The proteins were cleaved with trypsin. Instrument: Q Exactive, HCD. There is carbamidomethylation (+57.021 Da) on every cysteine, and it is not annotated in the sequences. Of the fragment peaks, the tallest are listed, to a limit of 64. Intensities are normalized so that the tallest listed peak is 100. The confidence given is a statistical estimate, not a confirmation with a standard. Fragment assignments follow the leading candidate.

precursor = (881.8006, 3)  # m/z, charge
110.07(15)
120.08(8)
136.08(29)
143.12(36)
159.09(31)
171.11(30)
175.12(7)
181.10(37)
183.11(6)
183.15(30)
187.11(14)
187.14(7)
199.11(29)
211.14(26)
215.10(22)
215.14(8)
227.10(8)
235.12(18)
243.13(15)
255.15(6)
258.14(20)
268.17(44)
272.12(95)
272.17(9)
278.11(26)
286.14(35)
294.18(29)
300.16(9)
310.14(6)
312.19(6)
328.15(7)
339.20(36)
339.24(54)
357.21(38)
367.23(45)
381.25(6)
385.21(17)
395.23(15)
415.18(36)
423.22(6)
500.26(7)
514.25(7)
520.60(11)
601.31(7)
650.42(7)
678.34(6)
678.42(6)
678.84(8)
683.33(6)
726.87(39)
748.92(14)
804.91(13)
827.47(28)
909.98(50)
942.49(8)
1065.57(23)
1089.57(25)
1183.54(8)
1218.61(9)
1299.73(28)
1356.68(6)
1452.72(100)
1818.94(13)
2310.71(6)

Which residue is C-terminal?
R, that is, arginine.

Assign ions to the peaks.
110.07 H immonium; 120.08 F immonium; 175.12 y(1)+; 187.11 a(2)+; 215.10 b(2)+; 255.15 y(2)-NH3+; 268.17 int(PLG); 272.12 b(3)+; 272.17 y(2)+; 286.14 int(DGL); 294.18 int(PTI-H2O); 300.16 int(GLE); 310.14 int(EPT-H2O); 312.19 int(PTI); 328.15 int(EPT); 357.21 a(4)+; 367.23 int(PLGV); 381.25 int(IPLG); 385.21 b(4)+; 415.18 int(DGLE); 500.26 y(5)+; 514.25 b(5)+; 601.31 y(6)+; 678.34 y(12)++; 678.84 y(12)++ M+1; 726.87 y(13)++; 804.91 y(15)++; 827.47 y(8)+; 909.98 y(17)++; 942.49 y(9)+; 1065.57 y(20)++; 1089.57 y(10)+; 1218.61 y(11)+; 1452.72 y(13)+; 1818.94 y(17)+

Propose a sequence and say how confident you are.
* VDGLEPTIPLGVPHEFDILTGGNPR 0.99

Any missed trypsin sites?
No missed cleavages.

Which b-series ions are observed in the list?
b2, b3, b4 and b5.

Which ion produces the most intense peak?
For m/z 1452.72, the assignment is y(13)+: the last 13 residues (PHEFDILTGGNPR), charge 1+.